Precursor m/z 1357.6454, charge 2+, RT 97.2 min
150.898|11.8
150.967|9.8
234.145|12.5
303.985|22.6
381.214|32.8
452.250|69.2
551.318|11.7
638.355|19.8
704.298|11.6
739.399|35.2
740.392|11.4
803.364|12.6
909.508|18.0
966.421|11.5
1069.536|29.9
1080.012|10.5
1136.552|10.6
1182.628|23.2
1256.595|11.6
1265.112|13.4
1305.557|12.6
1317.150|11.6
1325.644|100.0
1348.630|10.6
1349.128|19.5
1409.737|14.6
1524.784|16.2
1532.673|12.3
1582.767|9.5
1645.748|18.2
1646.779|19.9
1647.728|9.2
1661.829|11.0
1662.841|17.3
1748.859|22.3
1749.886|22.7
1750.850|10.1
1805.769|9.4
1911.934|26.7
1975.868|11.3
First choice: ADQELM[Oxidation]VYSHDNIIC[Carbamidomethyl]GITSVAFSK
Certainty: very high, 99%
Modified residues: oxidation on M6 and carbamidomethylation on C15; Chemical formula: C117H184N30O40S2; Precursor mass error: +1.3 ppm; Matched intensity: 76%; Backbone bonds with an ion: 15 of 23; Observed mass: 2713.276 Da; Stretches of unproven order: A1-M6, N12-I13, G16-I17, S23-K24
Annotation: 234.145 [y2+] | 381.214 [y3+] | 452.250 [y4+] | 551.318 [y5+] | 638.355 [y6+] | 739.399 [y7+] | 909.508 [y9+] | 1069.536 [y10+] | 1182.628 [y11+] | 1409.737 [y13+] | 1524.784 [y14+] | 1661.829 [y15+] | 1748.859 [y16+] | 1911.934 [y17+] | 704.298 [b6+] | 803.364 [b7+] | 966.421 [b8+] | 1305.557 [b11+] | 1532.673 [b13+] | 1645.748 [b14+] | 1805.769 [b15+] | 1975.868 [b17+] | 1325.644 [parent-CH4SO++] | 1348.630 [parent-H2O++] | 1349.128 [parent-NH3++] | 1662.841 [y15+ iso1]

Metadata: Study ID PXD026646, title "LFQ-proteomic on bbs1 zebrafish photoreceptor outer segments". Organism: Danio rerio. Sample conditions: material: photoreceptor outer segments (retina); genotype: bbs1 knockout; time: adult, 5 months; extract: sucrose gradient enriched outer segments. The proteins had been digested by trypsin. The instrument was Q Exactive HF, and the fragmentation method was HCD.